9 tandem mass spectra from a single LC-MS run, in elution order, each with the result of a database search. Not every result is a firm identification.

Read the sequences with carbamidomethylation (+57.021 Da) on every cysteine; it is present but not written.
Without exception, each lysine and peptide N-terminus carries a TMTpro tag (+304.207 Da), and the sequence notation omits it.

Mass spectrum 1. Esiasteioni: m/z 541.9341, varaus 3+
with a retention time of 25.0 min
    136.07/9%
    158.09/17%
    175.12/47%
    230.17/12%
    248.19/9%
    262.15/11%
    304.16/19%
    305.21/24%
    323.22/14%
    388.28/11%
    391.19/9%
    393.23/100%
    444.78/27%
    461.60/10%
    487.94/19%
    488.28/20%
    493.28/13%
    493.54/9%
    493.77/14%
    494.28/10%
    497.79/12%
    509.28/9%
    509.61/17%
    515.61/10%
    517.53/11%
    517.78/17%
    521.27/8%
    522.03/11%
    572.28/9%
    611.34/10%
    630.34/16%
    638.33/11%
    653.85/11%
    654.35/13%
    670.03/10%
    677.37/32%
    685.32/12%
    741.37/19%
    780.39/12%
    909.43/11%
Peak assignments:
y1-NH3 158.09
y1 175.12
cleaved tag 305.21
b5-H3PO4^2 393.23
prec-H3PO4^3 509.28
y7 741.37
Best match: SRGPT(ph)PPAM(ox)GPR (0.50); S(ph)RGPTPPAM(ox)GPR (0.10); other (0.40)
The site of the modification is ambiguous.

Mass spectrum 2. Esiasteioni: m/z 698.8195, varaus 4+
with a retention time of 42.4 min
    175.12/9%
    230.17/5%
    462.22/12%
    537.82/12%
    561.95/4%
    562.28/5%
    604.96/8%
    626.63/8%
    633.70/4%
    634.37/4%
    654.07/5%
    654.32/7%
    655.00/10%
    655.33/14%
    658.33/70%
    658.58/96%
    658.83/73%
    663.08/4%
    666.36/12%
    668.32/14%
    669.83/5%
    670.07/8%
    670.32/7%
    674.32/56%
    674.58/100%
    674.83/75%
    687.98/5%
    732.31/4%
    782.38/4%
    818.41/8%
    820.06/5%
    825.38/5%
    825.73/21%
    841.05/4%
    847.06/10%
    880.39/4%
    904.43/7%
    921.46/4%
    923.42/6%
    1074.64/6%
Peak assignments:
y1 175.12
b3 634.37
prec-H3PO4^4 674.32
prec-H3PO4^4+i 674.58
y11-NH3^2 674.83
y5 732.31
b5-H3PO4 818.41
Best match: TLDS(ph)DEERPRPAPPDWSHM(ox)R (0.55); other (0.45)

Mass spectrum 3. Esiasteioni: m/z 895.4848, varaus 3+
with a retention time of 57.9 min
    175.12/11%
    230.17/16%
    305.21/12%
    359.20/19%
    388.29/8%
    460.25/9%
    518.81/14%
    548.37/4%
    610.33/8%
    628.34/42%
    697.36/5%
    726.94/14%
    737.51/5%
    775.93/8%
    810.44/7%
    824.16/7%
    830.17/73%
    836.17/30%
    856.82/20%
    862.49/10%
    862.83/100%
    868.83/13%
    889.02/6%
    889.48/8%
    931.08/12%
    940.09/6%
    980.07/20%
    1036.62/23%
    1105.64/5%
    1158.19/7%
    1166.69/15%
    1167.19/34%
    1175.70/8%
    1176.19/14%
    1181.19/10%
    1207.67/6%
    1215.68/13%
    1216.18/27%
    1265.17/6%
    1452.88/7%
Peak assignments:
y1 175.12
cleaved tag 305.21
y3 359.20
y4 460.25
b4-H3PO4^2 518.81
y6-H2O 610.33
y6 628.34
y7-H3PO4 697.36
y11-H3PO4^2 726.94
b1 737.51
y11^2 775.93
y8-H3PO4 810.44
prec-H3PO4^3 862.83
b7^2 889.02
prec-H2O^3 889.48
b9-H3PO4^2 980.07
b4-H3PO4 1036.62
y11-H3PO4 1452.88
Best match: KTES(ph)PIKLS(ph)PATPSR (0.98)
Mods: phosphorylation on S4 and phosphorylation on S9; Error: -7.7 ppm; Matched intensity: 48%; Order taken from the database: T2-S4, P5-K7, L8-S9, P10-A11, P13-S14

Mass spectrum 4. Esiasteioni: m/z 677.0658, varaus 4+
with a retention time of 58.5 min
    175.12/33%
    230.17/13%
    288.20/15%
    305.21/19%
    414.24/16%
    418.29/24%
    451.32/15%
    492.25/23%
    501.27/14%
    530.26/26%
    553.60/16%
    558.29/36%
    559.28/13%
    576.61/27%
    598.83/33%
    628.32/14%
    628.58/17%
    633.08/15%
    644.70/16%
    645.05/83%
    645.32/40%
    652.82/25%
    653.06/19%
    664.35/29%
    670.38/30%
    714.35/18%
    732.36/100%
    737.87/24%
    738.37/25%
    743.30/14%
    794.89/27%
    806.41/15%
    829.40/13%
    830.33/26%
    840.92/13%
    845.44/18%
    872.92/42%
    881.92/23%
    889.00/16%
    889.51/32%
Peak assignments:
y1 175.12
y2 288.20
cleaved tag 305.21
y4-H3PO4 414.24
b1 418.29
b9^3 492.25
y5-H3PO4 501.27
b10^3 530.26
y6-H3PO4 558.29
b11^3 559.28
b7^2 598.83
y7-H3PO4 645.32
b8^2 664.35
b3 670.38
y8-H3PO4 732.36
b9^2 737.87
b9^2+i 738.37
y7 743.30
b10^2 794.89
b11-H2O^2 829.40
y8 830.33
y9-H3PO4 845.44
b12-H2O^2 872.92
b12^2 881.92
Best match: IHDLREQMM(ox)NSSISSGSGS(ph)LR (0.95)
Mods: oxidation on M9 and phosphorylation on S19; Error: -10.8 ppm; Matched intensity: 65%; Order taken from the database: H2-D3, L4-Q7, S15-S19

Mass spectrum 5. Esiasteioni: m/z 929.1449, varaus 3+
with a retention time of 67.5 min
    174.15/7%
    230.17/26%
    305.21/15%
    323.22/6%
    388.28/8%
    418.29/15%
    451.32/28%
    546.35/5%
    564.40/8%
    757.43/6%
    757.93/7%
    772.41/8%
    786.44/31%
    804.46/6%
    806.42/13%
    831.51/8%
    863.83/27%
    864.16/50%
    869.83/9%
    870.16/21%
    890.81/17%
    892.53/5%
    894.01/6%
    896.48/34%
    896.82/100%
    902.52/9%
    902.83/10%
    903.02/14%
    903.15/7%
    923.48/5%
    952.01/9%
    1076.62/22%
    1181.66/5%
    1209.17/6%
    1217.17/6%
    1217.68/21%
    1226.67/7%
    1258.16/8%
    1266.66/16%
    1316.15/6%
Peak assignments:
cleaved tag 305.21
b1 418.29
y1 451.32
b3 546.35
y2 564.40
b7-H3PO4 786.44
b11-H3PO4^2 806.42
y5 892.53
prec-H3PO4^3 896.48
prec-H3PO4^3+i 896.82
y11-H3PO4^2 902.52
y11-H3PO4^2+i 903.02
y7 1076.62
Best match: LGAGGGS(ph)PEKS(ph)PSAQELK (0.90)
Mods: phosphorylation on S7 and phosphorylation on S11; Error: -5.5 ppm; Matched intensity: 49%; Order taken from the database: G2-A3, G4-S11, P12-S13, A14-E16

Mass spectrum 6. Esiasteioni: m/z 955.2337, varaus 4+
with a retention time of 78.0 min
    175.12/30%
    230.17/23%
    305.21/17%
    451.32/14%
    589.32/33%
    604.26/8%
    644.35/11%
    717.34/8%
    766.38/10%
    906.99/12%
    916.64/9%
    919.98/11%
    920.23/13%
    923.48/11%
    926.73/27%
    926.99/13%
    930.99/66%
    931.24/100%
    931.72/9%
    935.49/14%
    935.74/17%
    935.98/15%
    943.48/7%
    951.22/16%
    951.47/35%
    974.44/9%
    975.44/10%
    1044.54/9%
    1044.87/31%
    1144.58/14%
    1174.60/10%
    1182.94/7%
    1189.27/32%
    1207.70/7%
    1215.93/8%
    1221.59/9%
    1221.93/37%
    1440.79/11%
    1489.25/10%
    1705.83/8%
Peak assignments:
y1 175.12
cleaved tag 305.21
b4-H3PO4 589.32
b7^2 644.35
b9^2 766.38
y23^3 1044.54
y23^3+i 1044.87
y10 1440.79
Best match: GGTS(ph)PAKEDANQEMSSVAYSNLAVKDR (0.50); GGT(ph)SPAKEDANQEMSSVAYSNLAVKDR (0.05); other (0.45)
The site of the modification is ambiguous.

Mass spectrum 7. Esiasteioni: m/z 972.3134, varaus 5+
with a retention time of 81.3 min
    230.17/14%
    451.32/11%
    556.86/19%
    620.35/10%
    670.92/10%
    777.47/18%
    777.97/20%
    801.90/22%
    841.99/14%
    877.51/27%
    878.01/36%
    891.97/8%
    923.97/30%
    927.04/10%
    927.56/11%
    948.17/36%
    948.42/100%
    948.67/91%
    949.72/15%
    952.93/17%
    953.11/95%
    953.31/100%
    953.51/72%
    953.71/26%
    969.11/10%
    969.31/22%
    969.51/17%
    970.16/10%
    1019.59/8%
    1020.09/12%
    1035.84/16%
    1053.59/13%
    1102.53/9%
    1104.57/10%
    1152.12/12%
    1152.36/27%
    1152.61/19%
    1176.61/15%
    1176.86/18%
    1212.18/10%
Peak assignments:
y1 451.32
y5^2 556.86
b3 620.35
y7^2 670.92
y10^2 777.47
y10^2+i 777.97
b14-H3PO4^2 801.90
y11^2 841.99
y12^2 877.51
y12^2+i 878.01
y13^2 927.04
y15^2 1019.59
y15^2+i 1020.09
b9 1104.57
Best match: SLDGAAAVDSADRS(ph)PRPTSAPAITQGQVAEGGVLDASAKK (0.65); SLDGAAAVDS(ph)ADRSPRPTSAPAITQGQVAEGGVLDASAKK (0.10); SLDGAAAVDSADRSPRPTS(ph)APAITQGQVAEGGVLDASAKK (0.05); other (0.20)
The site of the modification is ambiguous.

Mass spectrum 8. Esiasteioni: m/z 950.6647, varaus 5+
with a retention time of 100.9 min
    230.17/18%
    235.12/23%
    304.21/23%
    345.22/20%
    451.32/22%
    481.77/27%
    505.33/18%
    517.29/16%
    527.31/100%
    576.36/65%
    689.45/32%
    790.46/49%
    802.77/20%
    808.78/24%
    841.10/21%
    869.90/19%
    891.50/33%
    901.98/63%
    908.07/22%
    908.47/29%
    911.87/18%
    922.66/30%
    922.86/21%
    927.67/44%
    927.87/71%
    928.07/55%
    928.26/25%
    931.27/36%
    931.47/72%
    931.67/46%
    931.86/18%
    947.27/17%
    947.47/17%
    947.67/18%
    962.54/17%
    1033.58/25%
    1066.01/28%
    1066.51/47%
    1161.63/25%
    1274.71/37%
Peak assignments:
y2^2 304.21
y1 451.32
b2 505.33
y11^3 527.31
b3 576.36
b4 689.45
y11^2 790.46
y20^3 841.10
b6 891.50
b7 962.54
b8 1033.58
b17-H3PO4^2 1066.01
b17-H3PO4^2+i 1066.51
b9 1161.63
b10 1274.71
Best match: TVAISDAAQLPHDYCTT(ph)PGGTLFSTT(ph)PGGTRIIYDRK (0.30); TVAISDAAQLPHDYCTT(ph)PGGTLFS(ph)TTPGGTRIIYDRK (0.15); TVAISDAAQLPHDYCT(ph)TPGGTLFSTT(ph)PGGTRIIYDRK (0.05); TVAISDAAQLPHDYCTTPGGTLFS(ph)TT(ph)PGGTRIIYDRK (0.05); other (0.45)
The site of the modification is ambiguous.

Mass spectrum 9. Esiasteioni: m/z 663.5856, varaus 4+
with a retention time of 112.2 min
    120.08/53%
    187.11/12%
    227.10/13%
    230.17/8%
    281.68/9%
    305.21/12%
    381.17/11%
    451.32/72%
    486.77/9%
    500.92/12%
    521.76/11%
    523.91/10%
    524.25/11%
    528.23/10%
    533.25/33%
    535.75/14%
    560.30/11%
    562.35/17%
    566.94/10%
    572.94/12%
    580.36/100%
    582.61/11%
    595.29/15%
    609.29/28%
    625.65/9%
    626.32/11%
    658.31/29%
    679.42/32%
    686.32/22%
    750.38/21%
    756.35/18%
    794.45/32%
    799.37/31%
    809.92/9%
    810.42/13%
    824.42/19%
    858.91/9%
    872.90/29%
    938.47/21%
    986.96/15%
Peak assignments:
imm F 120.08
PE internal 227.10
y2-H2O^2 281.68
cleaved tag 305.21
PGPE internal 381.17
y1 451.32
b6-H3PO4^2 486.77
b11^3 533.25
b6^2 535.75
b7-H3PO4^2 560.30
y2-H2O 562.35
y2 580.36
b7^2 609.29
b14^3 658.31
y3 679.42
b9^2 686.32
b11-H3PO4^2 750.38
y4 794.45
b11^2 799.37
b12^2 872.90
b14^2 986.96
Best match: T(ph)RSFGHFPGPEFLDVEK (0.60); TRS(ph)FGHFPGPEFLDVEK (0.40)
The site of the modification is ambiguous.

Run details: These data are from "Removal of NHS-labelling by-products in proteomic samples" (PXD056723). The study covers Homo sapiens and Bos taurus. The study develops a post-labelling treatment to reverse over-labelling of serine, threonine and tyrosine residues by NHS-ester isobaric (TMT) reagents, aiming to improve identification and quantitation. A BSA/casein digest was treated with methanol, ammonium hydroxide, hydroxylamine or methylamine, and TMTpro-labelled Expi293 human cell peptides were quenched with Tris, hydroxylamine or methylamine, then pooled and phospho-enriched to test compatibility with phosphopeptides. Tryptic digests labelled with TMTpro, quenched/treated with Tris, hydroxylamine or methylamine (or methanol, ammonium hydroxide for protein mix, 3 h); channels pooled and phosphopeptides enriched with magnetic Zr IMAC beads; LC-MS/MS on Orbitrap Ascend. Peptides were generated by digestion with trypsin. Instrument and fragmentation method: Orbitrap Ascend, HCD.